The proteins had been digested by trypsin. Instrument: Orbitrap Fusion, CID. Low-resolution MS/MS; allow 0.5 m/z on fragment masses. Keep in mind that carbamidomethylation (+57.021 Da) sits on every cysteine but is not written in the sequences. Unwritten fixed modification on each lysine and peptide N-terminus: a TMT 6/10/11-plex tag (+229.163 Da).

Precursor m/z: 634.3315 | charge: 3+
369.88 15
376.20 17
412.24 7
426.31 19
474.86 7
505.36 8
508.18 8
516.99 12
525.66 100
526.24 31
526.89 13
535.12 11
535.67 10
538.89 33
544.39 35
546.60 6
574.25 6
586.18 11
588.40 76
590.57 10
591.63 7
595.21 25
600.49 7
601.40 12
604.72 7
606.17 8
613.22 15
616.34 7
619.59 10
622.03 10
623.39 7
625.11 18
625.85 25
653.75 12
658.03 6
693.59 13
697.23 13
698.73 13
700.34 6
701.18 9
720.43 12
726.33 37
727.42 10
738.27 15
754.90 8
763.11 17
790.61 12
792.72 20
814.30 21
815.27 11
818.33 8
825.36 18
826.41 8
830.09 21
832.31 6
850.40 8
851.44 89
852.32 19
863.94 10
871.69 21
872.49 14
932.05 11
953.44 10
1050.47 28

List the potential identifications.
#1 HIEELPQVMSDAFR	very high

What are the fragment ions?
y4+ (508.18); y5+ (595.21); y6+ (726.33); y7+ (825.36); y8+ (953.44); y9+ (1050.47); y9++ (525.66); b4+ (738.27); b4++ (369.88); b5+ (851.44); b5++ (426.31); b6++ (474.86); b7++ (538.89); b8++ (588.40); b9++ (653.75); b11++ (754.90); b12++ (790.61); b13++ (863.94); y3-NH3+ (376.20); y6+ 13C (727.42); y7+ 13C (826.41); b5+ 13C (852.32)

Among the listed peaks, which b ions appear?
b4, b5, b6, b7, b8, b9, b11, b12 and b13.

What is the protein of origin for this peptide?
Acetolactate synthase isozyme 1 large subunit (ilvB, P08142), residues 143 to 156.